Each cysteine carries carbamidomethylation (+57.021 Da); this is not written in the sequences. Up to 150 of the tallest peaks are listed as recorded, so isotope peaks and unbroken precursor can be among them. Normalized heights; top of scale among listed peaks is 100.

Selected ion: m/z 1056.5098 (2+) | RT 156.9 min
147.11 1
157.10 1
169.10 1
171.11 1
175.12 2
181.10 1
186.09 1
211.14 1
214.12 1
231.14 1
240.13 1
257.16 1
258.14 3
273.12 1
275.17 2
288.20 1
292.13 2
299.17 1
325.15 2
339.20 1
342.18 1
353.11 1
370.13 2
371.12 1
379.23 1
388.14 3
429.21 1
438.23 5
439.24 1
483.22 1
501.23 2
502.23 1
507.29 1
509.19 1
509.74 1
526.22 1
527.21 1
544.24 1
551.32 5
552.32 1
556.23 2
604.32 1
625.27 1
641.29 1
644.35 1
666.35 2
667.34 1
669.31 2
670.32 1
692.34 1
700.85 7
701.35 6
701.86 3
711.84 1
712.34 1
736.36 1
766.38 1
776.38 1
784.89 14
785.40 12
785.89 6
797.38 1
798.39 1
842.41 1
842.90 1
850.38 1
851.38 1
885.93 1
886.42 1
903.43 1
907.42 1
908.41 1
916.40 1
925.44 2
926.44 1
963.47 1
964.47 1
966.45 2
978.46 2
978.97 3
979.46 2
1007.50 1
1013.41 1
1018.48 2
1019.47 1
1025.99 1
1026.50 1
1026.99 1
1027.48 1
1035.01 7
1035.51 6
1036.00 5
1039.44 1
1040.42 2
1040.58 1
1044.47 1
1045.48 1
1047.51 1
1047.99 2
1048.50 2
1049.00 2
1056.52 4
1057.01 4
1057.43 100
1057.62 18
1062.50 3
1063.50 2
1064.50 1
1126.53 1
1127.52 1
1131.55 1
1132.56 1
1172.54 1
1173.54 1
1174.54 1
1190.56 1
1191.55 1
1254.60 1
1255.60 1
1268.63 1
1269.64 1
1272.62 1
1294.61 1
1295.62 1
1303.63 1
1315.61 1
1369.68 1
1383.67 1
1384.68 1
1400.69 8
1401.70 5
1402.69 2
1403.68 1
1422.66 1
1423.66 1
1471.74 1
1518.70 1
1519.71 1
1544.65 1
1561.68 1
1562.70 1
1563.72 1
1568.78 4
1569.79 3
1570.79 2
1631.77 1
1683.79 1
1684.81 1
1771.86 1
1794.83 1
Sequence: (carb)-LGQSDPAPLQHQMDIYQK
Match probability: 0.99
Close rivals: none found
Modifications: carbamylation on the N-terminus | Formula: C91H142N26O30S | Monoisotopic mass: 2111.0106 Da | Precursor error: -2.6 ppm | Explained intensity: 43% | Protein match: Transketolase (TKT, P29401) | Taxon: Homo sapiens
Peak labels:
147.11	y1
275.17	y2
438.23	y3
551.32	y4
666.35	y5
797.38	y6
925.44	y7
1062.50	y8
1190.56	y9
1303.63	y10
1400.69	y11
700.85	y11^2+
1471.74	y12
736.36	y12^2+
1568.78	y13
784.89	y13^2+
1683.79	y14
842.41	y14^2+
885.93	y15^2+
978.46	y17^2+
157.10	b1
214.12	b2
342.18	b3
429.21	b4
544.24	b5
641.29	b6
1561.68	b14
257.16	y2-H2O
258.14	y2-NH3
907.42	y7-H2O
908.41	y7-NH3
1045.48	y8-NH3
1172.54	y9-H2O
1173.54	y9-NH3
1383.67	y11-NH3
692.34	y11-NH3^2+
776.38	y13-NH3^2+
325.15	b3-NH3
526.22	b5-H2O
527.21	b5-NH3
1047.51	precursor-H2O^2+
1047.99	precursor-NH3^2+
169.10	internal PA
186.09	internal GQ
211.14	internal PL
273.12	internal GQS
292.13	internal YQ
339.20	internal PLQ
379.23	internal PAPL
388.14	internal GQSD
507.29	internal PAPLQ
604.32	internal PLQHQ
644.35	internal PAPLQH
439.24	y3 iso1
552.32	y4 iso1
701.35	y11^2+ iso1
701.86	y11^2+ iso2
785.40	y13^2+ iso1
785.89	y13^2+ iso2
798.39	y6 iso1
926.44	y7 iso1
978.97	y17^2+ iso1
979.46	y17^2+ iso2
1048.50	precursor-NH3^2+ iso1
1049.00	precursor-NH3^2+ iso2
1063.50	y8 iso1
1064.50	y8 iso2
1174.54	y9-NH3 iso1
1191.55	y9 iso1
1401.70	y11 iso1
1402.69	y11 iso2
1569.79	y13 iso1
1570.79	y13 iso2
1684.81	y14 iso1

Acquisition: The sample was taken from Homo sapiens. Note that fragmentation was by HCD.